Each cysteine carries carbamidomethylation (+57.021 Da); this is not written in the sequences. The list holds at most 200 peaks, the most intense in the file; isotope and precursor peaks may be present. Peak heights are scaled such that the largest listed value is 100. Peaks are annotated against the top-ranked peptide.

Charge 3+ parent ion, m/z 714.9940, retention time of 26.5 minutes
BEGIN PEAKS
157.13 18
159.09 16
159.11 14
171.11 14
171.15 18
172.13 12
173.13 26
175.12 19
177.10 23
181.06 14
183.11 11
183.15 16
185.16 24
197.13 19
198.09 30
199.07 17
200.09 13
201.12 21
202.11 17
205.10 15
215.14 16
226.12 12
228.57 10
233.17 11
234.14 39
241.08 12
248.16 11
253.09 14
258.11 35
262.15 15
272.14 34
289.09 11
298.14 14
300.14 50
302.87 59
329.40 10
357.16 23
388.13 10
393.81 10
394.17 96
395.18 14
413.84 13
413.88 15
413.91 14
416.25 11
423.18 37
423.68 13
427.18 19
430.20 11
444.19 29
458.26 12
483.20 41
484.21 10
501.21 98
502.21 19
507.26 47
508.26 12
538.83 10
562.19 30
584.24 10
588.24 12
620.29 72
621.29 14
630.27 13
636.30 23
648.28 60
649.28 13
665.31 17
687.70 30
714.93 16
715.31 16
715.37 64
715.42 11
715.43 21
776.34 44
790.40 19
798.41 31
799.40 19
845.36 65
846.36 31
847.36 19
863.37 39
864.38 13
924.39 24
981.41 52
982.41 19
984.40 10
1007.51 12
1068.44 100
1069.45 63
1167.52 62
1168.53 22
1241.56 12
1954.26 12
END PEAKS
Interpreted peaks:
  173.13 int. SI-CO
  177.10 int. GF-CO
  183.11 int. SI-H2O
  201.12 int. SI
  205.10 int. GF
  234.14 y2
  258.11 int. QE
  272.14 a2
  289.09 int. CQ
  300.14 b2
  357.16 b3
  394.17 y3
  395.18 y3 isotope
  444.19 b4
  483.20 b5-H2O
  484.21 b5-H2O isotope
  501.21 b5
  502.21 b5 isotope
  507.26 y4
  508.26 y4 isotope
  620.29 a6
  621.29 a6 isotope
  630.27 b6-H2O
  636.30 y5
  648.28 b6
  649.28 b6 isotope
  776.34 b7
  845.36 b8-H2O
  846.36 b8-H2O isotope
  847.36 b8-H2O 2nd isotope
  863.37 b8
  924.39 y7
  981.41 y8
  982.41 y8 isotope
  1068.44 y9
  1069.45 y9 isotope
  1167.52 y10
  1168.53 y10 isotope
ID: (+26.02)-LCGSGFQSIVSGCQEICSK (prob. 90%)
Calculated mass: 2141.9544 Da | Bond coverage: 15 of 18 | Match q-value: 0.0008 | Stretches of unproven order: L1-C2, C13-Q14, S18-K19

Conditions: Taxonomy: Mus musculus. Recorded for this sample: genotype: wild type; treatment: IgG control pull-down. The sample was digested using trypsin. The instrument in this experiment was Q Exactive; ions were fragmented by HCD.